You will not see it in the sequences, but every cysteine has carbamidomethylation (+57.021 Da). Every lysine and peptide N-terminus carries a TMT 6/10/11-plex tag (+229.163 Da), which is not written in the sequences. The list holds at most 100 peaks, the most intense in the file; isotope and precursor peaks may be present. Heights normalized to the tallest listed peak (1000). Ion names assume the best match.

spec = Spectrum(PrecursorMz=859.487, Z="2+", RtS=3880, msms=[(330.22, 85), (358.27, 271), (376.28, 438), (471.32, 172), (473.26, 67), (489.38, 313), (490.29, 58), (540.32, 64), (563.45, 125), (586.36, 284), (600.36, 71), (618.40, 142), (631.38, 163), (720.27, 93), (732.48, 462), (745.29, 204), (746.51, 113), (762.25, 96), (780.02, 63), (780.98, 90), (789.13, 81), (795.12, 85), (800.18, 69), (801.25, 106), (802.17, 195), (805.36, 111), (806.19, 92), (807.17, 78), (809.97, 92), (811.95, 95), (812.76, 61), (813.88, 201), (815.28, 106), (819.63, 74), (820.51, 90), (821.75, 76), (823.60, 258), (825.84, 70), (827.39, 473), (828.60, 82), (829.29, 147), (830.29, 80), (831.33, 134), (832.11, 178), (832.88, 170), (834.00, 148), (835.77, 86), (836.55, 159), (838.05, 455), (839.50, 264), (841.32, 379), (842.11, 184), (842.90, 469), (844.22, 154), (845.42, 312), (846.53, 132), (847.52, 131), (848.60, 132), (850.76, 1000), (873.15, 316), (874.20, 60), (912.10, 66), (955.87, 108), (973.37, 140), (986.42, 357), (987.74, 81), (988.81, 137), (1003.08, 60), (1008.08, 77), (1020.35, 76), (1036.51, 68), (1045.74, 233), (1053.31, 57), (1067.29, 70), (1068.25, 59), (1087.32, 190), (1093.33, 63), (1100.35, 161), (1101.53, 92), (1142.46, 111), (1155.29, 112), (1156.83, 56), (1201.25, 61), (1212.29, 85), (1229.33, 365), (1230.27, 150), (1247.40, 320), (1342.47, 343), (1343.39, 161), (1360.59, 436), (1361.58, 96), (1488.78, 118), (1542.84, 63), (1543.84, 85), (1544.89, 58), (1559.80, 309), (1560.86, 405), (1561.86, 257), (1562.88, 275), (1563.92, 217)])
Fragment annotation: 330.22 (a1); 358.27 (b1); 376.28 (y1); 471.32 (b2 or y2-H2O); 489.38 (y2); 490.29 (y2 13C); 600.36 (y3-H2O); 618.40 (y3); 631.38 (b3); 732.48 (y4); 745.29 (b4); 845.42 (y5); 846.53 (y5 13C); 850.76 (parent-H2O++); 873.15 (b5); 874.20 (b5 13C); 973.37 (y6); 986.42 (b6); 1087.32 (y7); 1100.35 (b7); 1101.53 (b7 13C); 1229.33 (b8); 1230.27 (b8 13C); 1247.40 (y8); 1342.47 (b9); 1343.39 (b9 13C); 1360.59 (y9); 1361.58 (y9 13C)
Best match: QLCNQINELK
Reliability: 0.99
Chemical formula: C68[13C]8H130N18[15N]2O22S | Monoisotopic mass: 1716.9598 Da | Matched intensity: 41% | Bond coverage: 9 of 9 | Protein: Centrosomal protein POC5 (POC5, Q8NA72) | Position in protein: 206-215 | Organism: Homo sapiens

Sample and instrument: The sample derives from Homo sapiens. Sample details: run type: fraction series; material: hiPSC-derived pancreatic endocrine cells and adult pancreatic islets (mixed in TMT pool); extract: basic pH reversed-phase peptide fraction. The digestion used trypsin. Tandem mass spectra were obtained on Orbitrap Fusion by means of CID fragmentation. MS2 resolution: low (0.5 m/z tolerance).